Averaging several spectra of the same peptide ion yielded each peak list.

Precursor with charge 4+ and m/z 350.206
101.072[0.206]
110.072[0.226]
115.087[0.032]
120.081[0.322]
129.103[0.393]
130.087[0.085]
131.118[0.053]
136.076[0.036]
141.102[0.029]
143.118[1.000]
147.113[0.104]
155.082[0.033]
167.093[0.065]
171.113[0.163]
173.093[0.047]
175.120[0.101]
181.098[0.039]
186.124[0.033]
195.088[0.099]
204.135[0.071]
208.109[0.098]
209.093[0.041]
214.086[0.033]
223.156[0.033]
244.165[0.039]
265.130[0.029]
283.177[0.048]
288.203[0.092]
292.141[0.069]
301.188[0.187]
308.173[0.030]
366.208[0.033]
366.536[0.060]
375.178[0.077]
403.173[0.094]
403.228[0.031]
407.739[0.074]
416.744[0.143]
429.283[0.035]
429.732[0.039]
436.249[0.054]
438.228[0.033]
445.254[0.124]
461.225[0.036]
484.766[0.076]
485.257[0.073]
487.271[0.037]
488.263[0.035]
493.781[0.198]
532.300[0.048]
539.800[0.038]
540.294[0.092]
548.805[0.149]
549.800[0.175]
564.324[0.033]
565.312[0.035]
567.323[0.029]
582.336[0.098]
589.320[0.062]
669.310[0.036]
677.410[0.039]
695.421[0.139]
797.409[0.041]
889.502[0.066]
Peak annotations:
  147.113 y1
  204.135 y2
  301.188 y3
  429.283 y4
  695.421 y6
  889.502 y8
  445.254 y8^2
  493.781 y9^2
  171.113 b2
  129.103 y1-H2O
  130.087 y1-NH3
  186.124 y2-H2O
  283.177 y3-H2O
  143.118 a2
  155.082 internal PG
  167.093 internal GH-CO
  195.088 internal GH
  292.141 internal PGH
  461.225 internal GHI[+15.9949]H
  532.300 internal HI[+15.9949]HK
  101.072 immonium Q
  110.072 immonium H
Peptide call: IGIQPGHI[+15.9949]HKPGK, 99%
Mods: oxidation on I8
Formula: C63H104N20O16
Theoretical neutral mass: 1396.7939 Da
Matched intensity: 56%
Backbone bonds with an ion: 8 of 12
Protein's organism: Escherichia coli
Residues the ladder does not order: I1-G2, I3-Q4, G6-H7, I8-H9

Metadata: This sample is of Escherichia coli origin. Precursor fragmentation: HCD.